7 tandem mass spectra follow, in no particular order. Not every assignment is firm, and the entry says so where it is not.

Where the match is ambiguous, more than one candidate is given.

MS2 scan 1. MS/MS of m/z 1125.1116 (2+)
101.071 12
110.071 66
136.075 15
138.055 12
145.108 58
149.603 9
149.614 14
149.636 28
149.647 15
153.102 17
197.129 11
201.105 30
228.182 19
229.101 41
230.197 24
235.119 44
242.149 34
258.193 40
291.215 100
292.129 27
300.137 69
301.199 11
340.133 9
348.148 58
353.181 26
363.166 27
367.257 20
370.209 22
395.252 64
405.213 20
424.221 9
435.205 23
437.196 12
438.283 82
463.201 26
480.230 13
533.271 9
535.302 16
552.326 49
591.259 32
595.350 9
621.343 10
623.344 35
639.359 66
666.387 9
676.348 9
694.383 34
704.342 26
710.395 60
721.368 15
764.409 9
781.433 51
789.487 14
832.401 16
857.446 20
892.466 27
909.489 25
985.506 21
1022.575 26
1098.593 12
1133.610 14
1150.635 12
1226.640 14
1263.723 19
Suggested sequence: [+144.1021]-IHPMAYQLQLQAASNFK[+144.1021] isolated at M+1 [high]
Chemical formula: C97[13C]6H162N26[15N]2O26S
Organism: Mus musculus
Measured neutral mass: 2248.209 Da (M+1 peak)
Order not fixed by the main ion series: P3-M4
Matched peaks: 291.215 [y1+], 438.283 [y2+], 552.326 [y3+], 639.359 [y4+], 710.395 [y5+], 781.433 [y6+], 909.489 [y7+], 1022.575 [y8+], 1150.635 [y9+], 1263.723 [y10+], 258.193 [b1+], 395.252 [b2+], 623.344 [b4+], 694.383 [b5+], 857.446 [b6+], 985.506 [b7+], 1098.593 [b8+], 1226.640 [b9+], 535.302 [y3-NH3+], 621.343 [y4-H2O+], 764.409 [y6-NH3+], 892.466 [y7-NH3+], 1133.610 [y9-NH3+], 230.197 [a1+], 367.257 [a2+], 595.350 [a4+], 666.387 [a5+], 201.105 [int. PM-CO], 229.101 [int. PM], 235.119 [int. HP], 242.149 [int. QL], 292.129 [int. YQ], 300.137 [int. PMA], 363.166 [int. AYQ], 370.209 [int. QLQ], 405.213 [int. YQL], 437.196 [int. HPMA], 463.201 [int. PMAY], 533.271 [int. YQLQ], 591.259 [int. PMAYQ], 704.342 [int. PMAYQL], 101.071 [immonium Q], 110.071 [immonium H], 136.075 [immonium Y], 145.108 [tag ion]

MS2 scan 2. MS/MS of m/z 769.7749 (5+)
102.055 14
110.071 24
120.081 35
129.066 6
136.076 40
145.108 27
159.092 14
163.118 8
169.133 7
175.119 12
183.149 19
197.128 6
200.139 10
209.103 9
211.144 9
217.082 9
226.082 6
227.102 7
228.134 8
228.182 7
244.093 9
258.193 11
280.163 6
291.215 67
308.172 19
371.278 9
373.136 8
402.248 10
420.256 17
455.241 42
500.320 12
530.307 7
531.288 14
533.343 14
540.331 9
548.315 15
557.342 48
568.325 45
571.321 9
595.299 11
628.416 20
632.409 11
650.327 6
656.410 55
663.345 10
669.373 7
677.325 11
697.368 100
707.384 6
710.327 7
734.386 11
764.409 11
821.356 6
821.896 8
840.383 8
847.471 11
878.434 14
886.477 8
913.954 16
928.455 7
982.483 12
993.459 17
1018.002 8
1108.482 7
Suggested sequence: [+144.1021]-YFIEPLSSENLDEQAHALFK[+144.1021]DDSNEDQEK[+144.1021] isolated at M+1 [low]; else [+144.1021]-YFIEPLSSEN[+0.9840]LDEQAHALFK[+144.1021]DDSNEDQEK[+144.1021] [very low]; else [+144.1021]-YFIEPLSSENLDEQ[+0.9840]AHALFK[+144.1021]DDSNEDQEK[+144.1021] [very low]
Organism: Mus musculus
Measured neutral mass: 3843.838 Da (M+1 peak)
Matched peaks (top candidate): 291.215 [y1+], 420.256 [y2+], 548.315 [y3+], 663.345 [y4+], 993.459 [y7+], 1108.482 [y8+], 821.896 [y11++], 878.434 [y12++], 913.954 [y13++], 982.483 [y14++], 1018.002 [y15++], 308.172 [b1+], 455.241 [b2+], 568.325 [b3+], 697.368 [b4+], 402.248 [y2-H2O+], 530.307 [y3-H2O+], 531.288 [y3-NH3+], 540.331 [a3+], 669.373 [a4+], 183.149 [int. PL-CO], 200.139 [int. NL-CO], 209.103 [int. AH], 211.144 [int. PL], 217.082 [int. SE], 226.082 [int. EN-H2O], 227.102 [int. EP], 228.134 [int. NL], 244.093 [int. EN], 373.136 [int. DEQ], 650.327 [int. FK[+144.1021]DD], 102.055 [immonium E], 110.071 [immonium H], 120.081 [immonium F], 136.076 [immonium Y], 145.108 [tag ion]

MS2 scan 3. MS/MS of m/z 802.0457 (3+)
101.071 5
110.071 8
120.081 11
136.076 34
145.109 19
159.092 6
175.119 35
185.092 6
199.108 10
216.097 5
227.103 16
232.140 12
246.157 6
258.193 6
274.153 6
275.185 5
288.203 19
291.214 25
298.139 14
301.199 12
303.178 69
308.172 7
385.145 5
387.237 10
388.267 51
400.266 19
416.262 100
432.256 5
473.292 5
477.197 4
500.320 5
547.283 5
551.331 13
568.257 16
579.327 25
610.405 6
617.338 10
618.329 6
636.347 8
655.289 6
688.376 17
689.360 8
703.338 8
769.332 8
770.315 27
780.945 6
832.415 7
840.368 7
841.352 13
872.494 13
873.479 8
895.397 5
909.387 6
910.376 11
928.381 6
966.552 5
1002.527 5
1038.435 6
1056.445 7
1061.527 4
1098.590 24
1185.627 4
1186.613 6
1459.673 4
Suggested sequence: [+144.1021]-YMESN[+0.9840]ASQYSPEALASIQNR [high]
Chemical formula: C99[13C]3H158N27[15N]O37S
Organism: Mus musculus
Measured neutral mass: 2403.115 Da
Order not fixed by the main ion series: M2-E3, P11-E12, A13-L14, S16-N19
Matched peaks: 175.119 [y1+], 617.338 [y5+], 688.376 [y6+], 872.494 [y8+], 1098.590 [y10+], 1185.627 [y11+], 308.172 [b1+], 568.257 [b3+], 655.289 [b4+], 770.315 [b5+], 841.352 [b6+], 928.381 [b7+], 1056.445 [b8+], 910.376 [b7-H2O+], 1038.435 [b8-H2O+], 298.139 [int. PEA], 477.197 [int. YSPE], 101.071 [immonium Q], 136.076 [immonium Y], 145.109 [tag ion]

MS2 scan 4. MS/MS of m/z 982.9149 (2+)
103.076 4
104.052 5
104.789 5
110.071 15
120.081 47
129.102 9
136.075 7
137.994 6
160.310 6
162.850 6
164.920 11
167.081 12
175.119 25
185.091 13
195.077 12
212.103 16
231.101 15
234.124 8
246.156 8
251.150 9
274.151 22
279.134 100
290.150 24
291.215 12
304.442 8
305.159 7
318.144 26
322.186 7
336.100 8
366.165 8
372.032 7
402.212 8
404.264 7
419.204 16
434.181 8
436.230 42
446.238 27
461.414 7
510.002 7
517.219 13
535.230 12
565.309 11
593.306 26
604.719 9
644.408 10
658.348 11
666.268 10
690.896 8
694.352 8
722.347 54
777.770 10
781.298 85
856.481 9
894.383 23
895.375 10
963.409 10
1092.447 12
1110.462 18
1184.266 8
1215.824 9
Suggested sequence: [+144.1021]-EC[+57.0215]TMDLSEFMNPSPY [high]
Chemical formula: C81[13C]3H125N18[15N]O29S3
Organism: Mus musculus
Measured neutral mass: 1963.815 Da
Order not fixed by the main ion series: S7-E8, F9-P12, P14-Y15
Matched peaks: 279.134 [y2+], 366.165 [y3+], 274.151 [b1+], 434.181 [b2+], 535.230 [b3+], 666.268 [b4+], 781.298 [b5+], 894.383 [b6+], 1110.462 [b8+], 517.219 [b3-H2O+], 963.409 [b7-H2O+], 1092.447 [b8-H2O+], 246.156 [a1+], 167.081 [int. PS-H2O], 185.091 [int. PS], 212.103 [int. NP], 104.052 [immonium M], 120.081 [immonium F], 136.075 [immonium Y]

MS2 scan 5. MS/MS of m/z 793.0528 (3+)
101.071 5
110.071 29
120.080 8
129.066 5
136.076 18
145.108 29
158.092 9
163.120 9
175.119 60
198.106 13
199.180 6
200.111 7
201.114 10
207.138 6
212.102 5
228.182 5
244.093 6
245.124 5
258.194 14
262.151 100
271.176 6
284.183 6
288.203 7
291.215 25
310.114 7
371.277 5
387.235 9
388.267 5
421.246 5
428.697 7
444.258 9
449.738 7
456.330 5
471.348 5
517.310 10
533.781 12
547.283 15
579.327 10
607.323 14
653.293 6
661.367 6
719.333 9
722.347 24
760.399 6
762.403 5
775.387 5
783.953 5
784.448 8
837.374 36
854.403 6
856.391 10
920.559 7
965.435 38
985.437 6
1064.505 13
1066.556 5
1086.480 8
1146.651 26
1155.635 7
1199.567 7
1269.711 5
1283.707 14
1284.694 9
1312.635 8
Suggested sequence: [+144.1021]-IEGYDDQVLITEHGDLGN[+0.9840]SR isolated at M+1 [fairly high]
Chemical formula: C98[13C]3H158N27[15N]O38
Organism: Mus musculus
Measured neutral mass: 2376.137 Da (M+1 peak)
Order not fixed by the main ion series: G14-D15, L16-N18
Matched peaks: 175.119 [y1+], 262.151 [y2+], 547.283 [y5+], 719.333 [y7+], 856.391 [y8+], 428.697 [y8++], 985.437 [y9+], 1086.480 [y10+], 1199.567 [y11+], 258.194 [b1+], 387.235 [b2+], 444.258 [b3+], 607.323 [b4+], 722.347 [b5+], 837.374 [b6+], 965.435 [b7+], 1064.505 [b8+], 158.092 [y1-NH3+], 245.124 [y2-NH3+], 579.327 [a4+], 244.093 [int. DQ], 310.114 [int. HGD], 101.071 [immonium Q], 110.071 [immonium H], 136.076 [immonium Y], 145.108 [tag ion]

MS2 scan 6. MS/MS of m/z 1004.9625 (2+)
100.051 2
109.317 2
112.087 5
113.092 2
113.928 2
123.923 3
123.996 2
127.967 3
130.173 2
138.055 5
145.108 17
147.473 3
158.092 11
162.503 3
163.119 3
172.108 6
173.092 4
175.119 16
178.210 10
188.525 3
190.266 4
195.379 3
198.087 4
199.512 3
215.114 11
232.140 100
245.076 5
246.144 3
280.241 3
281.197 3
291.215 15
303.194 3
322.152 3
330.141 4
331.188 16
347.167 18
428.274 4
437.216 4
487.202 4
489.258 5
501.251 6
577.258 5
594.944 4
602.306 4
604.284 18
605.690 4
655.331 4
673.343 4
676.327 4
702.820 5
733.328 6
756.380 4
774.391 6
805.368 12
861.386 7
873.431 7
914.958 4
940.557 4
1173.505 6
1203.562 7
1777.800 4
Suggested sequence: [+144.1021]-WASDEQARDEVTEDGR isolated at M+1 [high]
Chemical formula: C79[13C]3H126N25[15N]O33
Organism: Mus musculus
Measured neutral mass: 2007.910 Da (M+1 peak)
Order not fixed by the main ion series: A2-S3, A7-D9, T12-E13
Matched peaks: 175.119 [y1+], 232.140 [y2+], 347.167 [y3+], 577.258 [y5+], 676.327 [y6+], 805.368 [y7+], 702.820 [y12++], 331.188 [b1+], 489.258 [b3+], 604.284 [b4+], 733.328 [b5+], 861.386 [b6+], 1203.562 [b9+], 158.092 [y1-NH3+], 215.114 [y2-NH3+], 330.141 [y3-NH3+], 303.194 [a1+], 245.076 [int. DE], 112.087 [immonium R-NH3], 145.108 [tag ion]

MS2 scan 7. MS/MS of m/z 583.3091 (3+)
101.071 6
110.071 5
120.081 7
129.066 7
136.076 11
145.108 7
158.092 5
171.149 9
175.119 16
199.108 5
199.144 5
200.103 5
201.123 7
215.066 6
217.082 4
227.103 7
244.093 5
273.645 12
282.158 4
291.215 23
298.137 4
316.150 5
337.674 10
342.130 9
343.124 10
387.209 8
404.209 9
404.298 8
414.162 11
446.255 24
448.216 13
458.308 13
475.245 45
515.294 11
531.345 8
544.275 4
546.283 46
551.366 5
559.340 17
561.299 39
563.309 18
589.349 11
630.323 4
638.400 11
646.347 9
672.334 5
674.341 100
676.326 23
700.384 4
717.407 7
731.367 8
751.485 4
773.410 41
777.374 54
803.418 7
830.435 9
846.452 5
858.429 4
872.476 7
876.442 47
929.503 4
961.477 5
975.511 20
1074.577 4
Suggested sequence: [+144.1021]-AMGAAQVVVTDLSAS[+27.9949]R [low]; else [+144.1021]-AMGAAQVVVTDLS[+27.9949]ASR [low]
Organism: Mus musculus
Measured neutral mass: 1746.905 Da
Matched peaks (top candidate): 175.119 [y1+], 448.216 [y4+], 561.299 [y5+], 676.326 [y6+], 777.374 [y7+], 876.442 [y8+], 975.511 [y9+], 1074.577 [y10+], 404.209 [b3+], 475.245 [b4+], 546.283 [b5+], 674.341 [b6+], 773.410 [b7+], 872.476 [b8+], 158.092 [y1-NH3+], 544.275 [y5-NH3+], 858.429 [y8-H2O+], 646.347 [a6+], 129.066 [int. GA], 171.149 [int. VV-CO], 199.144 [int. VV], 200.103 [int. AQ], 201.123 [int. VT], 217.082 [int. TD], 298.137 [int. VTD-H2O], 316.150 [int. VTD], 101.071 [immonium Q], 145.108 [tag ion]

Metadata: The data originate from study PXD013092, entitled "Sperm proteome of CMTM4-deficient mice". Derived from Mus musculus. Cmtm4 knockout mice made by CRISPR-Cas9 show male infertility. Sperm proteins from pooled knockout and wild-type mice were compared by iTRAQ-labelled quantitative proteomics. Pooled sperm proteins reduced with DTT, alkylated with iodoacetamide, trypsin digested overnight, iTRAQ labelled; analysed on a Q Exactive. Digestion was done with trypsin. The instrument in this experiment was Q Exactive.